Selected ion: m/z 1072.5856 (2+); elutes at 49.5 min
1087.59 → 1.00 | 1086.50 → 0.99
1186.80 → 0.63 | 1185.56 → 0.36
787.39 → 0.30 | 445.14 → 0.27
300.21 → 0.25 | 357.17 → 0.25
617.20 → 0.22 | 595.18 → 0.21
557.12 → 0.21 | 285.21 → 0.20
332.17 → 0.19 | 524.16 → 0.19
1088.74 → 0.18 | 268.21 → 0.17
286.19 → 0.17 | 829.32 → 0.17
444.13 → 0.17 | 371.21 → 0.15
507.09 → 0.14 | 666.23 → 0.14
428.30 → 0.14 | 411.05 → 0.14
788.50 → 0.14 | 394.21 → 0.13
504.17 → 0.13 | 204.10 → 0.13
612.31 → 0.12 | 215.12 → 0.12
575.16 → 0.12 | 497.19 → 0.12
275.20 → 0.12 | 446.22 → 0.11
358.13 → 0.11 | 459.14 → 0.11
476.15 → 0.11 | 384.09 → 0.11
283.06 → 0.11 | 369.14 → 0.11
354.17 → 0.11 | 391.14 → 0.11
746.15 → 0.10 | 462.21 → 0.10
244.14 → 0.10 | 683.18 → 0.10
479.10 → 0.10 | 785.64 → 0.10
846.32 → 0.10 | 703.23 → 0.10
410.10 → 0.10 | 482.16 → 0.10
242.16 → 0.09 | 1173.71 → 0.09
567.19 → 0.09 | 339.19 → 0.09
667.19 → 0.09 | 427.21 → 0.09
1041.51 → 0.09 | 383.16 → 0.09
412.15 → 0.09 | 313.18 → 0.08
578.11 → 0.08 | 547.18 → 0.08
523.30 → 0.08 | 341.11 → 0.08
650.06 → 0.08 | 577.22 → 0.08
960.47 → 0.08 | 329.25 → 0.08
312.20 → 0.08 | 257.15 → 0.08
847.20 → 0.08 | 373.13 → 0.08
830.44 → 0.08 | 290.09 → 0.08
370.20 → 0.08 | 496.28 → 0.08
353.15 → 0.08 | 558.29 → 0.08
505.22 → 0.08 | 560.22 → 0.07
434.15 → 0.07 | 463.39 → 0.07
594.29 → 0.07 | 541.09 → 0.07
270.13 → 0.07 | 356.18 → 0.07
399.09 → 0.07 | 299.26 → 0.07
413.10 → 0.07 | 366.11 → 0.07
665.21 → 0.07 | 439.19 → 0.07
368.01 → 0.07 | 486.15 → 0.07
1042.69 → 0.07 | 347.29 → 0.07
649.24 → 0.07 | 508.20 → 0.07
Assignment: LTAAFAKPGDVLTLEGDLGAGK [secure]
Modifications: none
Molecular formula: C96H158N24O31
Calculated mass: 2143.1525 Da
Explained intensity: 20%
Cleavages seen: 13 of 21
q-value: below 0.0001
From protein: tRNA threonylcarbamoyladenosine biosynthesis protein TsaE (tsaE, O05515)
Taxon: Bacillus subtilis
Peak labels:
m/z 204.10: y2
m/z 215.12: b2
m/z 257.15: y3-H2O
m/z 268.21: b3-H2O
m/z 275.20: y3
m/z 286.19: b3
m/z 329.25: a4
m/z 332.17: y4
m/z 339.19: b4-H2O
m/z 357.17: b4
m/z 427.21: y5-H2O
m/z 445.14: y5
m/z 446.22: y5 M+1
m/z 476.15: a5
m/z 486.15: b5-H2O
m/z 504.17: b5
m/z 560.22: y6
m/z 575.16: b6
m/z 617.20: y7
m/z 703.23: b7
m/z 960.47: y10

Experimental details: Origin (species): Bacillus subtilis subsp. subtilis NCIB 3610 = ATCC 6051 = DSM 10. The sample: strain: NCIB 3610; material: pellicle biofilm cells; time: 32 h. Enzyme: trypsin. The fragmentation method was HCD. Low-resolution MS/MS; allow 0.5 m/z on fragment masses.